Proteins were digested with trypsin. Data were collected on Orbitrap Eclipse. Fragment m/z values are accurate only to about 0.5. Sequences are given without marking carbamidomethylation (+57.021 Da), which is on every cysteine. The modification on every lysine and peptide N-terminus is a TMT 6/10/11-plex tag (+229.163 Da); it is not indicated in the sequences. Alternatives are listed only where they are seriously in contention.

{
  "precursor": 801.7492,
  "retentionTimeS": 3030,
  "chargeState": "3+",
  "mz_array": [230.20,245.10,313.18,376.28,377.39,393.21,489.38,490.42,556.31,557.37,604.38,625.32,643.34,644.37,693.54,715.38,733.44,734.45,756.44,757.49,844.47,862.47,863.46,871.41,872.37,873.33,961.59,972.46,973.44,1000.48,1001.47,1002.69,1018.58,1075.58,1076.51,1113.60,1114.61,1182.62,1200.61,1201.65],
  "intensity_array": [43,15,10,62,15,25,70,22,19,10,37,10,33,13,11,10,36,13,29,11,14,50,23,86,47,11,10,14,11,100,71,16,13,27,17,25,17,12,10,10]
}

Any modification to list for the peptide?
No, none.

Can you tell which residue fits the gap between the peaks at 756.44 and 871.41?
With a residue mass of 115.03, aspartate (D) matches the gap of 114.97.

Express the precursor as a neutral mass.
Subtract 1.00728 from the m/z and multiply the result by 3: 2402.226 Da.

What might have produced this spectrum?
YYSLDELSQGGVEEDLK
Conf.: 0.99
Other contenders: -

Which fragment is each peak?
- y1, 376.28
- y2, 489.38
- y2++, 245.10
- y3, 604.38
- y4, 733.44
- y5, 862.47
- y6, 961.59
- y7, 1018.58
- y8, 1075.58
- b1, 393.21
- b2, 556.31
- b3, 643.34
- b4, 756.44
- b5, 871.41
- b6, 1000.48
- b7, 1113.60
- b8, 1200.61
- y4-H2O, 715.38
- y5-H2O, 844.47
- b3-H2O, 625.32
- b8-H2O, 1182.62
- a6, 972.46
- b10++ or y11-H2O++, 693.54
- y1 isotope, 377.39
- y2 isotope, 490.42
- b3 isotope, 644.37
- y4 isotope, 734.45
- b4 isotope, 757.49
- y5 isotope, 863.46
- b5 isotope, 872.37
- b6 isotope, 1001.47
- y8 isotope, 1076.51
- b7 isotope, 1114.61
- b8 isotope, 1201.65

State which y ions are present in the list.
y1, y2, y3, y4, y5, y6, y7 and y8.

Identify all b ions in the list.
b1, b2, b3, b4, b5, b6, b7 and b8.